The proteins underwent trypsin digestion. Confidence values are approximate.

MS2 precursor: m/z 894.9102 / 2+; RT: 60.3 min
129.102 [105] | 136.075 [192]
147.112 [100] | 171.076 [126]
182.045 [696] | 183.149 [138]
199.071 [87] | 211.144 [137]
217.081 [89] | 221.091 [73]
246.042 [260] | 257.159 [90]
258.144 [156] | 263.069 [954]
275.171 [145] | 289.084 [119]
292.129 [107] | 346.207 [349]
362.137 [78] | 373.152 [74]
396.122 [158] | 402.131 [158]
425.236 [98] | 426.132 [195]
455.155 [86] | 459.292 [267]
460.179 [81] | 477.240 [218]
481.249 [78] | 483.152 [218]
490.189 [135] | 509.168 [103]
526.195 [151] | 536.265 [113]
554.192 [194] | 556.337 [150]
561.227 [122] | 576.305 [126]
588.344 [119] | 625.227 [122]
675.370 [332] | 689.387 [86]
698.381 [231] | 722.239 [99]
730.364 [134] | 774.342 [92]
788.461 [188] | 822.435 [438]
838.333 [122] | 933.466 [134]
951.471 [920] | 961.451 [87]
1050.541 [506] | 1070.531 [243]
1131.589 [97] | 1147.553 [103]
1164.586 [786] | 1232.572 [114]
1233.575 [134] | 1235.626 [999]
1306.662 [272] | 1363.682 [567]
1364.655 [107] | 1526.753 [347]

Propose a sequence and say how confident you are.
DM[Oxidation]YGAANVEFSELAQK
Match probability: 0.99
Runners-up: none in contention

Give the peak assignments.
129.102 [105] y1-H2O | 136.075 [192] immonium Y
147.112 [100] y1 | 171.076 [126] n/a
182.045 [696] n/a | 183.149 [138] n/a
199.071 [87] b2-CH4SO | 211.144 [137] n/a
217.081 [89] int. SE | 221.091 [73] int. YG
246.042 [260] n/a | 257.159 [90] y2-H2O
258.144 [156] y2-NH3 | 263.069 [954] b2
275.171 [145] y2 | 289.084 [119] n/a
292.129 [107] int. YGA | 346.207 [349] y3
362.137 [78] b3-CH4SO | 373.152 [74] n/a
396.122 [158] n/a | 402.131 [158] n/a
425.236 [98] n/a | 426.132 [195] b3
455.155 [86] a4 | 459.292 [267] y4
460.179 [81] n/a | 477.240 [218] n/a
481.249 [78] n/a | 483.152 [218] b4
490.189 [135] b5-CH4SO | 509.168 [103] n/a
526.195 [151] a5 | 536.265 [113] n/a
554.192 [194] b5 | 556.337 [150] n/a
561.227 [122] b6-CH4SO | 576.305 [126] n/a
588.344 [119] n/a | 625.227 [122] b6
675.370 [332] y6 | 689.387 [86] n/a
698.381 [231] n/a | 722.239 [99] b7-NH3
730.364 [134] n/a | 774.342 [92] b8-CH4SO
788.461 [188] n/a | 822.435 [438] y7
838.333 [122] b8 | 933.466 [134] y8-H2O
951.471 [920] y8 | 961.451 [87] n/a
1050.541 [506] y9 | 1070.531 [243] n/a
1131.589 [97] n/a | 1147.553 [103] y10-NH3
1164.586 [786] y10 | 1232.572 [114] n/a
1233.575 [134] n/a | 1235.626 [999] y11
1306.662 [272] y12 | 1363.682 [567] y13
1364.655 [107] n/a | 1526.753 [347] y14

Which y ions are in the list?
y1, y2, y3, y4, y6, y7, y8, y9, y10, y11, y12, y13 and y14.

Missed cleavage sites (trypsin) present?
Missed cleavages: none.

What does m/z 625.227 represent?
The ion observed at m/z 625.227 is b6. It represents the first 6 residues (DMYGAA), charge 1+.

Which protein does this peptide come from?
C-1-tetrahydrofolate synthase, cytoplasmic (SMACR_06300, A0A8S9A023), residues 1047 to 1062.